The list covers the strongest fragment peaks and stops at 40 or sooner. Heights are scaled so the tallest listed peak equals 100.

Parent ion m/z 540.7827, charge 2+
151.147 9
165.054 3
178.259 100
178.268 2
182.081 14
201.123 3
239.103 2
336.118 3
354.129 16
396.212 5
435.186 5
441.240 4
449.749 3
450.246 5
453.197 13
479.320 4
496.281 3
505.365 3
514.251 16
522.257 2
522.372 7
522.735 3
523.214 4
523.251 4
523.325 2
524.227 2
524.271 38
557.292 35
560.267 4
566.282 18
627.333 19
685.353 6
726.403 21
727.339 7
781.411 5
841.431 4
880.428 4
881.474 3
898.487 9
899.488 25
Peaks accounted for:
182.081	y1 +Y
396.212	y3 +TL
524.271	y4 +Q
781.411	y7 +TGV
557.292	b6
685.353	b7 +Q
899.488	b9 +TL
881.474	b9-H2O
201.123	a2
Interpretation: DIATGVQTLY - highly likely
Elemental formula: C48H77N11O17 | Theoretical neutral mass: 1079.5499 Da | Mass error: +0.9 ppm | Intensity explained: 31% | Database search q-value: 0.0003 | From protein: Antiviral innate immune response receptor RIG-I (RIGI, O95786) | Position in protein: 896-905 | Organism: Homo sapiens | Stretches of unproven order: D1-A3, T4-V6, T8-L9
Probable second peptide in the scan: EVADVLVDGY (2+, m/z 540.27): y2 239.103, y3 354.129, y4 453.197, b5 514.251, y5 566.282, b6 627.333, b7 726.403, b8 841.431

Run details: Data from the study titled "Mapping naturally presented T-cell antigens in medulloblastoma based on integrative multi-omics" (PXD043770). The sample analysed here came from Homo sapiens. Conditions of this sample: material: brain tumor tissue; clinical group: medulloblastoma; extract: HLA class I immunoprecipitation (W6/32). Protease digestion: not performed. Spectra were recorded on Orbitrap Fusion Lumos using CID fragmentation.